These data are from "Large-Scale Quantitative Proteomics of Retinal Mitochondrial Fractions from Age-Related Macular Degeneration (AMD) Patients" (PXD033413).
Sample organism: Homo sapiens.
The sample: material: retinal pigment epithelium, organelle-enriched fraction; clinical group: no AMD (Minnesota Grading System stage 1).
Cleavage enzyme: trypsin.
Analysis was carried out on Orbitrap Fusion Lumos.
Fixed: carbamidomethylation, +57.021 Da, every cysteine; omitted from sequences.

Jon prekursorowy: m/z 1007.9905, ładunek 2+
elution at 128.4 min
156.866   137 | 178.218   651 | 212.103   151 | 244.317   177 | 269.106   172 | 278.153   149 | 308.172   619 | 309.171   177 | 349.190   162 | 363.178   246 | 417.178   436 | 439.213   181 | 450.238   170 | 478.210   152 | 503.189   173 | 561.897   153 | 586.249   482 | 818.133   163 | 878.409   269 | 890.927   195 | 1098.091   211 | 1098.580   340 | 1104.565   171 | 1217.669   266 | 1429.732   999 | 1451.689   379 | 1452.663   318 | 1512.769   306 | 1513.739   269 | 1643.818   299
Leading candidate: VAHMM[+15.9949]PDILLALTDDMGR, fairly high
Intensity explained: 47%; Bonds covered: 8 of 17; Protein: Lecithin retinol acyltransferase (LRAT, O95237); Species: Homo sapiens; Stretches of unproven order: V1-H3, P6-D7, A11-D14, M16-R18
Identified fragments: y3 = 363.178 | y4 = 478.210 | y8 = 878.409 | y10 = 1104.565 | y11 = 1217.669 | y13 = 1429.732 | b3 = 308.172 | b4 = 439.213 | b5 = 586.249 | y14-64 = 1512.769 | y15-64 = 1643.818